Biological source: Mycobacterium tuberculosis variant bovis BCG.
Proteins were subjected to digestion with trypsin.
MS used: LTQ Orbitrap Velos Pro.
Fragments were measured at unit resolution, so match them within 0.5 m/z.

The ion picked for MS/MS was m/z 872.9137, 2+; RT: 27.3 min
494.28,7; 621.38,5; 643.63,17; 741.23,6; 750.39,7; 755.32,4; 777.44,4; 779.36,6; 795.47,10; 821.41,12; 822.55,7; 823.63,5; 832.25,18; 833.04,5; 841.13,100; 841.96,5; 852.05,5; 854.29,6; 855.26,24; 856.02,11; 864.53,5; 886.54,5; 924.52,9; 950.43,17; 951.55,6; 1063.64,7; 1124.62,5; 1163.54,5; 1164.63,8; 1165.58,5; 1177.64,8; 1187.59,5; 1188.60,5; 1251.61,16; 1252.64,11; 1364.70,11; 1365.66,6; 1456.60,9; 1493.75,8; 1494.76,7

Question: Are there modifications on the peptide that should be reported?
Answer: Yes. Mods: oxidation on M11.

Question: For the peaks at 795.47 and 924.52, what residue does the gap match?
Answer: Gap: 129.05 | Match: glutamate (E) | Residue mass: 129.04

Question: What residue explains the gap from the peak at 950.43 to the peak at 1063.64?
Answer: Gap 113.21: leucine or isoleucine (L/I), residue mass 113.08.

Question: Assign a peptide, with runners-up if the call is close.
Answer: HNELSTLEAEM(ox)AVER
Assignment confidence: very strong

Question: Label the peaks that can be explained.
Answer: 494.28: b4; 621.38: y5; 750.39: y6; 777.44: b7-H2O; 795.47: b7; 821.41: y7; 822.55: y7+i; 924.52: b8; 950.43: y8; 951.55: y8+i; 1063.64: y9; 1124.62: b10; 1164.63: y10; 1165.58: y10+i; 1251.61: y11; 1252.64: y11+i; 1364.70: y12; 1365.66: y12+i; 1493.75: y13; 1494.76: y13+i